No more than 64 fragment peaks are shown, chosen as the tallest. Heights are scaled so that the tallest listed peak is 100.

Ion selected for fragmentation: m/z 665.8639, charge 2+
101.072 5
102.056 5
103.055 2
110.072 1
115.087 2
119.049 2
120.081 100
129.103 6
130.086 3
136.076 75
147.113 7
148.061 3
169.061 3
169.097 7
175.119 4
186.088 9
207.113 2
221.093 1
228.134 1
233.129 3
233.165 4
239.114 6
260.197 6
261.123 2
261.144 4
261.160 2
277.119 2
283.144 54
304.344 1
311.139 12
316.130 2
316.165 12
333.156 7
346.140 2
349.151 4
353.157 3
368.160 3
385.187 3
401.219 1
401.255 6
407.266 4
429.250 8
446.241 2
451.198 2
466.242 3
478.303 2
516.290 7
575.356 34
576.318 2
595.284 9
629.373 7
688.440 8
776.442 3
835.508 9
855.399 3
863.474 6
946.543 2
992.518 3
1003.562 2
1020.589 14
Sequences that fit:
1) FYGQFLPAFLK | almost certain
Mods: none | Chemical formula: C69H95N13O14 | Calculated monoisotopic mass: 1329.7121 Da | Matched intensity: 80% | Backbone bonds with an ion: 9 of 10 | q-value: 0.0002 | Observed mass: 1329.713 Da | Order not fixed by the main ion series: F1-Y2
Interpreted peaks: {"120.081": "imm. F", "136.076": "imm. Y", "283.144": "a(2)", "575.356": "y(5)", "1020.589": "y(9)", "316.165": "internal PAF", "311.139": "b(2)", "186.088": "internal GQ", "835.508": "y(7)", "688.440": "y(6)", "429.250": "internal FLPA", "169.097": "internal PA", "333.156": "internal GQF", "147.113": "y(1)", "260.197": "y(2)", "129.103": "y(1)-18", "101.072": "imm. Q", "407.266": "y(3)", "233.165": "internal FL-28", "349.151": "internal YGQ", "368.160": "b(3)", "130.086": "y(1)-17", "261.160": "internal FL", "946.543": "y(8)-17", "446.241": "internal GQFL", "1003.562": "y(9)-17", "478.303": "y(4)", "221.093": "internal YG"}

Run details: Protease used: trypsin. Run on Q Exactive.